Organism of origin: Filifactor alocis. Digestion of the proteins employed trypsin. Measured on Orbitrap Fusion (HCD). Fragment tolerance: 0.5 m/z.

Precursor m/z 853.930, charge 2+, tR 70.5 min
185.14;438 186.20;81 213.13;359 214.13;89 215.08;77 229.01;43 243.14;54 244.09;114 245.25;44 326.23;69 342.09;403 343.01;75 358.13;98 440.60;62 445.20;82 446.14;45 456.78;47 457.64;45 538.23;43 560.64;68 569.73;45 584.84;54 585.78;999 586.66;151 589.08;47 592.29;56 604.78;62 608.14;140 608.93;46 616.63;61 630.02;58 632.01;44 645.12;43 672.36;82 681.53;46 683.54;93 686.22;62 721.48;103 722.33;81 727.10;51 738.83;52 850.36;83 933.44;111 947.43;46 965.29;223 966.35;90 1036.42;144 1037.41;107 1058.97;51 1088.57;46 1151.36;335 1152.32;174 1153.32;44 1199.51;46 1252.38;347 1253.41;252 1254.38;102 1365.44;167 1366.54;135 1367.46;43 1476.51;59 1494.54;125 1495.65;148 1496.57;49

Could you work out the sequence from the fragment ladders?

For precursor m/z 853.930 and charge 2+: neutral mass 1705.845 Da.

y series, reading in from the C-terminus, initial value water plus a proton (19.018):
y2 244.09: +225.07 = perhaps K/Q + P (order unknown)
y3 358.13: +114.04 = N
y4 445.20: +87.07 = S
y5 608.14: +162.94 = Y
y7 850.36: +242.22 = perhaps E + L/I, or K/Q + N (order unknown)
y8 965.29: +114.93 = D
y9 1036.42: +71.13 = A
y10 1151.36: +114.94 = D
y11 1252.38: +101.02 = T
y12 1365.44: +113.06 = L/I
y13 1494.54: +129.10 = E
Final y -> MH+: 212.31 = perhaps D + P, or L/I + V (order unknown)

The b-ion series, read from the N-terminus, with a start of 1.007 (one proton):
b2 213.13: +212.12 = perhaps D + P, or L/I + V (order unknown)
b3 342.09: +128.96 = E

Result: (212.12 Da)ELTDAD(242.22 Da)YSN(225.07 Da), incomplete where a mass is shown. L is written for L/I.

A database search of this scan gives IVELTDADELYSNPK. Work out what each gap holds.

The gap of 212.12 is IV, calculated 212.152.
The gap of 242.22 is EL, calculated 242.127.
The gap of 225.07 is PK, calculated 225.148.
Peptide mass: 1705.841 Da (calculated).

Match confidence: very high
Peaks accounted for:
mz,ion
244.09,y_2
358.13,y_3
445.20,y_4
608.14,y_5
850.36,y_7
965.29,y_8
1036.42,y_9
1151.36,y_10
1252.38,y_11
1365.44,y_12
683.54,y_12++
1494.54,y_13
213.13,b_2
342.09,b_3
947.43,y_8-H2O
1476.51,y_13-H2O
738.83,y_13-H2O++
538.23,b_5-H2O
185.14,a_2
966.35,y_8 isotope
1037.41,y_9 isotope
1152.32,y_10 isotope
1253.41,y_11 isotope
1366.54,y_12 isotope